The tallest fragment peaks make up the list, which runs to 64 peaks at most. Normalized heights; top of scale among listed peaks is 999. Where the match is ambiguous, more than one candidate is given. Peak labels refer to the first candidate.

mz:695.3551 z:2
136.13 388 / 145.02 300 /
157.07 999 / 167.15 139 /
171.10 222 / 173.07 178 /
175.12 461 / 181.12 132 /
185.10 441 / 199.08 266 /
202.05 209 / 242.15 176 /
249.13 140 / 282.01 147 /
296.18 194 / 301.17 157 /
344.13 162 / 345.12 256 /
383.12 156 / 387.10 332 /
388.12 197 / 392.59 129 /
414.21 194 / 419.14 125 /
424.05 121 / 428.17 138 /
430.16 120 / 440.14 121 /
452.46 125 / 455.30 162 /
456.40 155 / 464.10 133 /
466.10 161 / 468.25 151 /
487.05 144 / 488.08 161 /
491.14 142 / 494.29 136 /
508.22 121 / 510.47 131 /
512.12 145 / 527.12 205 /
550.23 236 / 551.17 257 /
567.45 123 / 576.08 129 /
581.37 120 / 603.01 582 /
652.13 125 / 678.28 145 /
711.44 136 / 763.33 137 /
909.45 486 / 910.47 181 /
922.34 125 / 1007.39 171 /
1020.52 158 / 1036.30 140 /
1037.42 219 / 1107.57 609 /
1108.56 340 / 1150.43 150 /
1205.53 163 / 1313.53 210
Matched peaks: a2 (157.07), y11-H3PO4 (1107.57), y12-H3PO4^2 (603.01), y9-H3PO4 (909.45), b2 (185.10), y10 (1108.56), y3 (345.12), y4-H3PO4 (414.21), y9 (1007.39), y11 (1205.53), b4 (383.12), b3 (282.01), y4 (512.12), b2-H2O (167.15), y4-H2O (494.29), y7-H3PO4 (711.44), y12^2 or b7 (652.13), b6 (581.37)
Ranked matches:
* SPPTPTALLS[Phospho]PTK - 95%
Calculated monoisotopic mass: 1388.6952 Da | Precursor mass error: +0.3 ppm | Matched intensity: 39% | Order not fixed by the main ion series: S1-P2, P5-T6, A7-L9, P11-K13

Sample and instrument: The sample analysed here came from Mus musculus. Cell lysates in-gel digested with trypsin or in-solution digested with sequential TiO2/Fe-NTA phosphopeptide enrichment (n=3 per group); nanoLC-ESI-MS/MS positive mode on Orbitrap Fusion Lumos; Mascot/Scaffold search, Progenesis label-free quantification. Experimental condition: material: endothelial cells; extract: phosphopeptide enrichment, Fe-NTA. The instrument in this experiment was Orbitrap Fusion Lumos. Fragment masses are of low resolution, good to about 0.5 m/z.